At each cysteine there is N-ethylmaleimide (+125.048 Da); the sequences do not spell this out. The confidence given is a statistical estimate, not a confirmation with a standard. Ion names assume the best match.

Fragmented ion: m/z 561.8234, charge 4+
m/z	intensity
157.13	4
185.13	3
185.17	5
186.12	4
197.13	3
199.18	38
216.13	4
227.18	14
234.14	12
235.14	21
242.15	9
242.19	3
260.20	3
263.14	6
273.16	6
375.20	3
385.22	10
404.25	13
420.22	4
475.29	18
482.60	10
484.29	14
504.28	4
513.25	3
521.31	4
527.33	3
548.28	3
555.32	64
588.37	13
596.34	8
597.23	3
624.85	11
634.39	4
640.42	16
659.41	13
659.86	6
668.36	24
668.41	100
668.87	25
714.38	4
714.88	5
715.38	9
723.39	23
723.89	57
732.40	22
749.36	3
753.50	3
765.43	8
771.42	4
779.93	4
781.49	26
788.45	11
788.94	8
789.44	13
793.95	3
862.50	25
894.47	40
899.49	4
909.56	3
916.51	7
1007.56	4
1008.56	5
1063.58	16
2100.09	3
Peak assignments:
int(AL-CO) 157.13
int(AL) 185.13
int(GK) 186.12
int(LL-CO) 199.18
y2-H2O 216.13
int(LL) 227.18
y2 234.14
int(LQ) 242.15
int(SGK) 273.16
b3 385.22
y4 404.25
int(SGKF) 420.22
y5 475.29
b4 484.29
a5 527.33
b5 555.32
y6 588.37
y11²⁺ 596.34
y12²⁺ 624.85
a6 640.42
y7 659.41
y13²⁺ 668.36
b6 668.41
y13²⁺ isotope 668.87
y14-H2O²⁺ 723.39
y14-NH3²⁺ 723.89
y14²⁺ 732.40
a7 753.50
y8-NH3 771.42
y15-H2O²⁺ 779.93
b7 781.49
y8 788.45
y15²⁺ 788.94
y15²⁺ isotope 789.44
y9-NH3 899.49
b8 909.56
y9 916.51
y10 1063.58
Match: RLDVALLQSGKFQEALAGLSK
ID confidence: firm
Alternatives: nothing close
Formula: C100H170N28O30
Error: +0.3 ppm
Bond coverage: 16 of 20
Protein match: Short stop, isoform H (shot, A1Z9J3)
Protein positions: 6546-6566
Order not fixed by the main ion series: R1-D3, G18-L19, S20-K21

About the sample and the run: The sample material stems from Drosophila melanogaster. Sample conditions: strain: S2R+; material: cells; genotype: control knockdown (lacZ dsRNA). The enzyme used for digestion was trypsin. The instrument in this experiment was Q Exactive Plus; ions were fragmented by HCD.